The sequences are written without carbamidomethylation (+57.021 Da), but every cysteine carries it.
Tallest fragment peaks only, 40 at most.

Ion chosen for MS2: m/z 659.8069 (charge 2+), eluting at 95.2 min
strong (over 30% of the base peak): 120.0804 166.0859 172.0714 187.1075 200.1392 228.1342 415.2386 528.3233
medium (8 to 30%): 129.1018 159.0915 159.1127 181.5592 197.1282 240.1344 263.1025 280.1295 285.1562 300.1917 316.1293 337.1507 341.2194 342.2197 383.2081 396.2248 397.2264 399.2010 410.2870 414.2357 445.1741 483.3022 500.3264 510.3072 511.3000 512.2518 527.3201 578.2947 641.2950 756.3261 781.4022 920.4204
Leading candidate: GNLNPVWEENF
Confidence: near certain
PTMs: none
Intensity explained: 40%
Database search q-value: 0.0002
Source protein: Protein unc-13 homolog A (UNC13A, Q9UPW8)
Species: Homo sapiens
Order not fixed by the main ion series: G1-N2, P5-W7
Interpreted peaks:
Imm-F 120.0804
Imm-W 159.0915
y1+ 166.0859
b2+ 172.0714
y2-NH3+ 263.1025
y2+ 280.1295
b3+ 285.1562
internal-PVW 383.2081
b4+ 399.2010
internal-WEE 445.1741
internal-PVWE 512.2518
b6-NH3+ 578.2947
internal-PVWEE 641.2950
b7+ 781.4022
y7+ 920.4204

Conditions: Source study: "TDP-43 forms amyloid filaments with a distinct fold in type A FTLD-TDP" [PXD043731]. Organism(s): Homo sapiens. Protein digestion was performed with chymotrypsin. The spectra come from Orbitrap Eclipse, and fragmentation was by HCD.